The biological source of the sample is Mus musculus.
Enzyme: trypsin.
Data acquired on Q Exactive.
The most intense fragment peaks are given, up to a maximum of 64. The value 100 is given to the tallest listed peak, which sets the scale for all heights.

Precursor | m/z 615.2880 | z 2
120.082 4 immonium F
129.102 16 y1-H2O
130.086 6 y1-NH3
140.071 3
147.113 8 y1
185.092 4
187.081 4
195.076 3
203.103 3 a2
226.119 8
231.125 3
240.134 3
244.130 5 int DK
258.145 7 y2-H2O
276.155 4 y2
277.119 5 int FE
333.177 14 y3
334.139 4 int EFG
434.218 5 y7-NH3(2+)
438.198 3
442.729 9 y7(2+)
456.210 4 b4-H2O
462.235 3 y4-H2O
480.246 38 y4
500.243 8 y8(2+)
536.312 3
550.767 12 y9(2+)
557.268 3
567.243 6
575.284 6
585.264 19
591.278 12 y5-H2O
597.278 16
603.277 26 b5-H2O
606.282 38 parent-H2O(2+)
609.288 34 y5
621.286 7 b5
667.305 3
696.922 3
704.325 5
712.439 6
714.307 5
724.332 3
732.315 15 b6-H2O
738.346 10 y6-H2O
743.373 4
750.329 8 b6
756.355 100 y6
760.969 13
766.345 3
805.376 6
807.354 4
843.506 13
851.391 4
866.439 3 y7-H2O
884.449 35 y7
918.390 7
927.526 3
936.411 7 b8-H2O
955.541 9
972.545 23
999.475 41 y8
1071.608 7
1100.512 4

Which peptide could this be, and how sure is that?
ETDKFEFGEK, probability 99%

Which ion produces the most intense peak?
The ion at m/z 756.355 is y6, corresponding to the last 6 residues (FEFGEK), charge 1+.

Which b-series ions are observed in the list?
b5 and b6.